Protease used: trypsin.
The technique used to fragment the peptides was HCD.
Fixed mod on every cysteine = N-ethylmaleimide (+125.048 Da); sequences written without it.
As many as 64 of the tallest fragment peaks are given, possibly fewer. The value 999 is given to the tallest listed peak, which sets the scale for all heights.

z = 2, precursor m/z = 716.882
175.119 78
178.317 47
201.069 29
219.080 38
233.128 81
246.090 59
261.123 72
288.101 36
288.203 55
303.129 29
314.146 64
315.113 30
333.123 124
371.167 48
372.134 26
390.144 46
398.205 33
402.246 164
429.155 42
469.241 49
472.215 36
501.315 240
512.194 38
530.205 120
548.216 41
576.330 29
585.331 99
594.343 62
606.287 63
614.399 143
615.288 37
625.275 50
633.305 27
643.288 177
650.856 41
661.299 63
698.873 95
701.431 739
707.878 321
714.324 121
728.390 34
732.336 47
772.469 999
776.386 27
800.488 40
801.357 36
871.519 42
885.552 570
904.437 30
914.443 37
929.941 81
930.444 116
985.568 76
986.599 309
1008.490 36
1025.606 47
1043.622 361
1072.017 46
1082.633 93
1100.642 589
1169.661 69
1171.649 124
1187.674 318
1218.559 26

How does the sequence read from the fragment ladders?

A neutral mass of 1431.749 Da follows from the precursor at m/z 716.882 with charge 2+.

y ladder, starting at 19.018 for water plus a proton, read from the C-terminus:
y1 175.119: +156.101 = R
y2 288.203: +113.084 = L/I
y3 402.246: +114.043 = N
y4 501.315: +99.069 = V
y5 614.399: +113.084 = L/I
y6 701.431: +87.032 = S
y7 772.469: +71.038 = A
y8 885.552: +113.083 = L/I
y9 986.599: +101.047 = T
y10 1043.622: +57.023 = G
y11 1100.642: +57.020 = G
y12 1187.674: +87.032 = S
Gap from the last y ion to MH+: 245.08 = a gap that could be M + N

For the b series, read from the N-terminus and start from a proton (1.007):
b(n) 246.090: +245.083 = a gap that could be M + N
b(n) 333.123: +87.033 = S
b(n) 390.144: +57.021 = G
b(n) 548.216: +158.072 = a gap that could be A + S, or G + T
b(n) 661.299: +113.083 = L/I
b(n) 732.336: +71.037 = A

So far the sequence reads [245.083 Da]SGGTLASLVNLR, with masses in place of the unread parts. L is written for L/I.

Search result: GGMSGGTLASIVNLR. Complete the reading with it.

Gap 245.083 -> GGM (245.083)
Whole peptide: calculated 1431.750 Da, measured 1431.749.

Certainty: confident, 99%
Ions assigned:
ion	m/z
y1	175.12
int. MS-H2O	201.07
int. MS	219.08
b3	246.09
y2	288.20
int. SGGT	303.13
b4-H2O	315.11
b4	333.12
b5-H2O	372.13
b5	390.14
y3	402.25
b6-H2O	429.16
y4	501.32
b7-H2O	530.21
b7	548.22
y12-H2O++	585.33
y12++	594.34
y5	614.40
a8	633.31
b8-H2O	643.29
y13-H2O++	650.86
b8	661.30
y6	701.43
precursor-H2O++	707.88
b9-H2O	714.32
b9	732.34
y7	772.47
b10-H2O	801.36
y8	885.55
b11-H2O	914.44
y9	986.60
y10-H2O	1025.61
y10	1043.62
y11-H2O	1082.63
y11	1100.64
y12-H2O	1169.66
y12	1187.67